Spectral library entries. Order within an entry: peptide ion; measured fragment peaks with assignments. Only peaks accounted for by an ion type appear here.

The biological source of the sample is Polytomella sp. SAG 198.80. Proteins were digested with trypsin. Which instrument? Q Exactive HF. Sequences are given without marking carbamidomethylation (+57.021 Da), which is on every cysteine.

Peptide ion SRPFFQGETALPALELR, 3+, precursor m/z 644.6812
175.118[286] y1; 288.201[305] y2; 349.711[476] y6^2; 411.218[321] int(PALE); 488.257[349] b4
516.746[526] b9-18^2; 530.332[515] y4; 601.363[759] y5; 635.328[690] b5; 681.387[356] y6-17
698.416[10000] y6; 735.386[674] a6; 763.383[1686] b6; 811.490[1088] y7; 820.398[1116] b7
882.534[593] y8; 949.447[1396] b8; 983.576[983] y9; 1032.471[1478] b9-18; 1050.495[1091] b9
1093.536[2976] a10; 1121.522[4102] b10
P(correct): 0.99

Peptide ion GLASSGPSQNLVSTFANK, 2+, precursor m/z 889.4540
120.081[439] imm F; 129.102[720] y1-18; 143.117[574] a2; 147.112[671] y1; 171.112[526] b2
242.148[703] b3; 249.124[437] int(TF); 261.154[603] y2; 329.183[512] b4; 332.194[793] y3
479.260[880] y4; 580.304[2113] y5; 667.337[7298] y6; 766.398[2170] y7; 1305.662[5334] y12
1362.706[10000] y13
P(correct): 0.99